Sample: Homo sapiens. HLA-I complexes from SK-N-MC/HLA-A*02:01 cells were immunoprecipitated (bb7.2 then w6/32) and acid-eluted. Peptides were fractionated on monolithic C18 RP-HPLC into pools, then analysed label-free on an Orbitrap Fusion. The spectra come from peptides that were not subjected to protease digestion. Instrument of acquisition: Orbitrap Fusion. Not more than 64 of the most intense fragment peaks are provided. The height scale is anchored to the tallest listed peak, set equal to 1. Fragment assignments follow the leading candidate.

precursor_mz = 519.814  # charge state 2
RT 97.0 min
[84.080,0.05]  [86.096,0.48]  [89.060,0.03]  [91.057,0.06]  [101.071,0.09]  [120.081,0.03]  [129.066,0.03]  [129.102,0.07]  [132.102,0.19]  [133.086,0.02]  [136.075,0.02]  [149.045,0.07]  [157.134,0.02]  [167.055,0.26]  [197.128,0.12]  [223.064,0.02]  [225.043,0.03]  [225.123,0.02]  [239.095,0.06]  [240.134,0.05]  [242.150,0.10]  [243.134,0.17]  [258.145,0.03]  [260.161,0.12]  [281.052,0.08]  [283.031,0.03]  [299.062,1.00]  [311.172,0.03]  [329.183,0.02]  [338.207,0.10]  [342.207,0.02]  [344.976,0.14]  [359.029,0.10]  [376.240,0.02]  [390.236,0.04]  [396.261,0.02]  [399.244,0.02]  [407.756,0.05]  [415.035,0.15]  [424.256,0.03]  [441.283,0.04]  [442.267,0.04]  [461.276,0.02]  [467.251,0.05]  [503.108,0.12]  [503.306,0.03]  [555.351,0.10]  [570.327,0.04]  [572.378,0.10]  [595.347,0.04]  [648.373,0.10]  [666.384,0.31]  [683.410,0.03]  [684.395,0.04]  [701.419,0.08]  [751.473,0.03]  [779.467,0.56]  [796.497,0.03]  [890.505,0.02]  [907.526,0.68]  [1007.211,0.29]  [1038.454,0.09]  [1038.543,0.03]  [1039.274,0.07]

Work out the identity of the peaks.
132.102  y1
260.161  y2
572.378  y5
701.419  y6
407.756  y7++
225.123  b2
338.207  b3
467.251  b4
595.347  b5
666.384  b6
779.467  b7
390.236  b7++
907.526  b8
242.150  y2-H2O
243.134  y2-NH3
555.351  y5-NH3
683.410  y6-H2O
684.395  y6-NH3
342.207  y6-H2O++
796.497  y7-H2O
399.244  y7-NH3++
648.373  b6-H2O
890.505  b8-NH3
197.128  a2
751.473  a7
240.134  EK-H2O internal
258.145  EK internal
311.172  EKA-H2O internal
329.183  EKA internal
441.283  KAIQ internal
442.267  LEKA internal
84.080  immonium K-NH3
86.096  immonium L/I
101.071  immonium Q

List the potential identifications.
[-17.0265]-QILEKAIQL [99%]